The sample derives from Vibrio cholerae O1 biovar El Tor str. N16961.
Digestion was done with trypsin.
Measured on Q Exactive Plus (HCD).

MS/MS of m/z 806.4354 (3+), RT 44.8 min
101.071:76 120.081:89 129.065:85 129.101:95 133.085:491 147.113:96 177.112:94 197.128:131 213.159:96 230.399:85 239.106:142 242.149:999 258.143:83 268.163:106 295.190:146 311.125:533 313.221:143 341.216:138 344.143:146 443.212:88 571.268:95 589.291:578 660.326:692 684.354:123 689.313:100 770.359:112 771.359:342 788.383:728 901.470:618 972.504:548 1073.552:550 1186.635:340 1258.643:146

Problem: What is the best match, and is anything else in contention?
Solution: GALVDDIVYTIALTAIQAGQEQK
Conf.: near certain, 99%

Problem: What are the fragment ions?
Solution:
| m/z | ion |
|---|---|
| 101.071 | a2 |
| 129.065 | b2 |
| 129.101 | y1-H2O |
| 147.113 | y1 |
| 213.159 | int. LV |
| 242.149 | b3 |
| 258.143 | y2-NH3 |
| 313.221 | a4 |
| 341.216 | b4 |
| 344.143 | int. DDI |
| 443.212 | int. LVDD |
| 571.268 | b6 |
| 589.291 | y5 |
| 660.326 | y6 |
| 684.354 | b7 |
| 771.359 | y7-NH3 |
| 788.383 | y7 |
| 901.470 | y8 |
| 972.504 | y9 |
| 1073.552 | y10 |
| 1186.635 | y11 |